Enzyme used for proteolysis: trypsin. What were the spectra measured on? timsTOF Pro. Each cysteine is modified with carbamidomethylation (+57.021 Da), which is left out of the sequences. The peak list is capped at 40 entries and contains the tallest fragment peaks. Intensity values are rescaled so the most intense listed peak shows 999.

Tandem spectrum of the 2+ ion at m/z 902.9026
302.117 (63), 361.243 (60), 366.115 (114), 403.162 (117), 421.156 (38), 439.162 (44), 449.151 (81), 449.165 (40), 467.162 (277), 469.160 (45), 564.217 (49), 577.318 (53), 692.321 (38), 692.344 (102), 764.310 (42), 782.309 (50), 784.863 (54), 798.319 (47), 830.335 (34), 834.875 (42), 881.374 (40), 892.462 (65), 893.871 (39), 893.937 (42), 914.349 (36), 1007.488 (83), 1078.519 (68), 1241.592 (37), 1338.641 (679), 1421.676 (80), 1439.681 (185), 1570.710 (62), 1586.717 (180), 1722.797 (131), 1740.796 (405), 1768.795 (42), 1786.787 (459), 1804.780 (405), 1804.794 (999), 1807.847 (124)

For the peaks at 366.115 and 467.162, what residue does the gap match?
The gap amounts to 101.047; the matching residue is threonine (T) at residue mass 101.048.

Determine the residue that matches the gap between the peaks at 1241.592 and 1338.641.
That is a gap of 97.049, so it matches proline (P) (residue mass 97.053).

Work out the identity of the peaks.
361.243 y3
577.318 y5
692.344 y6
892.462 y8
1007.488 y9
1078.519 y10
1241.592 y11
1338.641 y12
1439.681 y13
1586.717 y14
366.115 b3
467.162 b4
564.217 b5
798.319 b7
1421.676 y13-H2O
784.863 y14-H2O++
302.117 b3-CH4SO
403.162 b4-CH4SO
449.151 b4-H2O
1804.794 parent

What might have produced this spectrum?
1. M(+15.99)AM(+15.99)TPYADSLDSETLK, probability 99%

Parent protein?
Uncharacterized protein (A0A8C1ZXQ0, Cyprinus carpio), residues 150 to 165 (other genes whose proteins hold it: 2).

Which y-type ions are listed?
y3, y5, y6, y8, y9, y10, y11, y12, y13 and y14.